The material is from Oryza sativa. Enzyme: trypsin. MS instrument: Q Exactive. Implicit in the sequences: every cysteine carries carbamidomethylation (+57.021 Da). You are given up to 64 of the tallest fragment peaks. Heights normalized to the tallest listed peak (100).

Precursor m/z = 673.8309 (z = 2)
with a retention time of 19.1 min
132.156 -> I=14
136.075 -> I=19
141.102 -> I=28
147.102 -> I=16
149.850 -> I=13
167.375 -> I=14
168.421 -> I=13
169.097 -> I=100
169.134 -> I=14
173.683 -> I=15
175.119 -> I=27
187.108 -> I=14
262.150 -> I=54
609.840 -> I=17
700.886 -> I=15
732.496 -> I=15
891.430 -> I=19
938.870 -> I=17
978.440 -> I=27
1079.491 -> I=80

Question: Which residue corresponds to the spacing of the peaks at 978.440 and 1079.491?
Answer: Observed 101.051, residue mass 101.048, matched to threonine (T).

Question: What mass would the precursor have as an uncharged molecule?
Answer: M = (m/z − 1.00728) × 2 = 1345.647 Da.

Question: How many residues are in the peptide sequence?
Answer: 13 residues.

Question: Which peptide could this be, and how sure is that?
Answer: {"APVTSAEVSQDSR": 0.99}

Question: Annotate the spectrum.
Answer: 141.102 -> a2+, 169.097 -> b2+, 175.119 -> y1+, 187.108 -> internal VS, 262.150 -> y2+, 978.440 -> y9+, 1079.491 -> y10+

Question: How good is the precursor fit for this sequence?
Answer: Theoretical m/z = 673.8310, thus error = -0.1 ppm.

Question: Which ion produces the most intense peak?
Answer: That peak, m/z 169.097, is b2+: the first 2 residues (AP), charge 1+.

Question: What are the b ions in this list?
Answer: b2.